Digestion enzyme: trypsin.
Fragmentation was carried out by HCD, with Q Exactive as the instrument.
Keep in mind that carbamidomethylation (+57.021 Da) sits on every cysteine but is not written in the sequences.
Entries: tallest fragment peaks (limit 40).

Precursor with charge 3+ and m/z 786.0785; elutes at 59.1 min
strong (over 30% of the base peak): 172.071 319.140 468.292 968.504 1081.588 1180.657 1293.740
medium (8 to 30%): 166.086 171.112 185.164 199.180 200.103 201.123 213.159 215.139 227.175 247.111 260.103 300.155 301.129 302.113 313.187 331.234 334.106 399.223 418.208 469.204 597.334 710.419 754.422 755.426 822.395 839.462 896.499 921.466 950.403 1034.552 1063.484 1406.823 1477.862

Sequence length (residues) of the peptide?
The peptide is 22 residues long.

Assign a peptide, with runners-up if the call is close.
NGFVM(+15.99)GEGAAILVLEELEHALK
Estimated confidence: firm

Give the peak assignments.
mz,ion
172.071,b2
185.164,int(LV-CO)
199.180,int(IL-CO)
200.103,int(GAA)
213.159,int(LV)
227.175,int(IL)
247.111,int(VM(+15.99))
301.129,b3-H2O
302.113,b3-NH3
313.187,int(GAAI)
319.140,b3
331.234,y3
334.106,int(M(+15.99)GE)
418.208,b4
468.292,y4
597.334,y5
710.419,y6
839.462,y7
896.499,y17(2+)
950.403,b10
968.504,y8
1063.484,b11
1081.588,y9
1180.657,y10
1293.740,y11
1406.823,y12
1477.862,y13